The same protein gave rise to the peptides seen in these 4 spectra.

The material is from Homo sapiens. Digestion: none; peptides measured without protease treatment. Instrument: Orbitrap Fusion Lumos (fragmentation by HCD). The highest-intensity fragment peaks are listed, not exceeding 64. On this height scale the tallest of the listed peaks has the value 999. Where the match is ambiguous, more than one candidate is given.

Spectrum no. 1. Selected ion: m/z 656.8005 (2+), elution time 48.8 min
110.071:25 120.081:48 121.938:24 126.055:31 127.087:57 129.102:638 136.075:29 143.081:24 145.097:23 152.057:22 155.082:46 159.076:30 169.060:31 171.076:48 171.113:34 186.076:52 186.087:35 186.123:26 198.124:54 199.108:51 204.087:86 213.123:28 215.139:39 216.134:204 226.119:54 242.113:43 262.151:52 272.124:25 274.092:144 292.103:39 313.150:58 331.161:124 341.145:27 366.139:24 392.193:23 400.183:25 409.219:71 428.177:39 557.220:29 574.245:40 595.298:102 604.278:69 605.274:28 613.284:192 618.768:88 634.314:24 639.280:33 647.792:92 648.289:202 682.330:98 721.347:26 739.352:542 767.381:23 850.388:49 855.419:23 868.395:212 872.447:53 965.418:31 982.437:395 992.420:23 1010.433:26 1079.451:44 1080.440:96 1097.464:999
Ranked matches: {"SKDNEGSWFRS": "confident, 99%"}
Interpreted peaks: 262.151: y2; 409.219: y3; 595.298: y4; 682.330: y5; 739.352: y6; 868.395: y7; 982.437: y8; 1097.464: y9; 613.284: y10++; 216.134: b2; 331.161: b3; 574.245: b5; 604.278: b10++; 392.193: y3-NH3; 721.347: y6-H2O; 850.388: y7-H2O; 965.418: y8-NH3; 1079.451: y9-H2O; 1080.440: y9-NH3; 198.124: b2-H2O; 199.108: b2-NH3; 313.150: b3-H2O; 428.177: b4-NH3; 557.220: b5-NH3; 647.792: prec-H2O++; 648.289: prec-NH3++; 120.081: F immonium

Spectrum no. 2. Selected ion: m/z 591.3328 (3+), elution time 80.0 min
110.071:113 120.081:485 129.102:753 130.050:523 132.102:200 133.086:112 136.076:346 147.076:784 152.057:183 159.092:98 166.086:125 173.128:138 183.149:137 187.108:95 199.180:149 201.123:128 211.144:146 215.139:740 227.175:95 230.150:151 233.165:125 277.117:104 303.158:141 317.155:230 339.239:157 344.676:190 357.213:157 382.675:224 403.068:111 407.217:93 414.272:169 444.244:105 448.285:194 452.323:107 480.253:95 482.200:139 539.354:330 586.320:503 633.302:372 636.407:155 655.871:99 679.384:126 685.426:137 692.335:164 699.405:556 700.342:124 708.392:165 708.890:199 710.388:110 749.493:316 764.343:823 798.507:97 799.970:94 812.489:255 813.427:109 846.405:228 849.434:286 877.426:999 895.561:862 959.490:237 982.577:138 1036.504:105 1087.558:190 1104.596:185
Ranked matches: {"M(+15.99)ESRIMIPLKISPLQ": "confident, 98%"}
Interpreted peaks: 147.076: y1; 357.213: y3; 444.244: y4; 685.426: y6; 798.507: y7; 895.561: y8; 448.285: y8++; 633.302: b5; 317.155: b5++; 764.343: b6; 382.675: b6++; 877.426: b7; 1087.558: b9; 708.392: b12++; 130.050: y1-NH3; 700.342: b6-CH4SO; 813.427: b7-CH4SO; 655.871: b11-H2O++; 849.434: a7; 339.239: int. PLK; 452.323: int. IPLK; 539.354: int. PLKIS; 636.407: int. PLKISP; 708.890: b12++ 13C

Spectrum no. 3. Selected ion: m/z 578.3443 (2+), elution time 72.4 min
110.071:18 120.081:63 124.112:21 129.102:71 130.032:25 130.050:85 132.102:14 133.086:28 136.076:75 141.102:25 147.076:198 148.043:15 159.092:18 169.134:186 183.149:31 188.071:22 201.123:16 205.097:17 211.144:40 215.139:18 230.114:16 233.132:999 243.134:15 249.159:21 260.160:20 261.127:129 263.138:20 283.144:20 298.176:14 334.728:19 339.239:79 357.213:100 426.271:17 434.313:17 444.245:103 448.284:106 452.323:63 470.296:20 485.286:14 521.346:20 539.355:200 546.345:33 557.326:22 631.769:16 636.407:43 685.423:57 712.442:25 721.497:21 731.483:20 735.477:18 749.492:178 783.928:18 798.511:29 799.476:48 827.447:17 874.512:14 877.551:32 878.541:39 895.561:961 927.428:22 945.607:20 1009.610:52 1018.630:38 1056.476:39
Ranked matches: {"M(+15.99)IPLKISPLQ": "confident, 99%"}
Interpreted peaks: 147.076: y1; 260.160: y2; 357.213: y3; 444.245: y4; 557.326: y5; 685.423: y6; 798.511: y7; 895.561: y8; 448.284: y8++; 261.127: b2; 712.442: b6; 799.476: b7; 1009.610: b9; 130.050: y1-NH3; 243.134: y2-NH3; 877.551: y8-H2O; 878.541: y8-NH3; 735.477: b7-CH4SO; 945.607: b9-CH4SO; 233.132: a2; 546.345: prec-CH4SO++; 183.149: int. IP-CO; 201.123: int. IS; 211.144: int. IP; 298.176: int. ISP; 339.239: int. PLK; 426.271: int. KISP; 452.323: int. IPLK; 539.355: int. PLKIS; 636.407: int. PLKISP

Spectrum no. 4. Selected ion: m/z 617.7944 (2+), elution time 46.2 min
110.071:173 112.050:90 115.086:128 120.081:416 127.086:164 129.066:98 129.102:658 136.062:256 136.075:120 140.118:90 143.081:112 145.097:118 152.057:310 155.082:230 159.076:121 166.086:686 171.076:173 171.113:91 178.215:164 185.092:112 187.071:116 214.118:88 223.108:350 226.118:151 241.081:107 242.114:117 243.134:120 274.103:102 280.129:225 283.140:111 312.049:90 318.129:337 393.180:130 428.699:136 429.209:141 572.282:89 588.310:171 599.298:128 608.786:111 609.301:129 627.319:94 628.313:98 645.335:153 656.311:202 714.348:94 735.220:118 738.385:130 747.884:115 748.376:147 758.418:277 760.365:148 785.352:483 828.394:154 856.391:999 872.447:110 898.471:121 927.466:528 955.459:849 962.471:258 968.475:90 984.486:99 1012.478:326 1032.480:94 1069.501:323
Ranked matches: {"RQENQEAVGGF": "confident, 99%"}
Interpreted peaks: 166.086: y1; 223.108: y2; 280.129: y3; 656.311: b5; 785.352: b6; 393.180: b6++; 856.391: b7; 428.699: b7++; 955.459: b8; 1012.478: b9; 1069.501: b10; 628.313: a5; 828.394: a7; 927.466: a8; 984.486: a9; 608.786: prec-H2O++; 214.118: int. VGG; 120.081: F immonium

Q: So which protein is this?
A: Protein NipSnap homolog 1 (NIPSNAP1, Q9BPW8).

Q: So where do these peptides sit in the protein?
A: SKDNEGSWFRS (36-46), RQENQEAVGGF (211-221), MESRIMIPLKISPLQ (270-284), MIPLKISPLQ (275-284).

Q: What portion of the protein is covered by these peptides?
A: The peptides cover 37 of the 284 residues, i.e. 13%.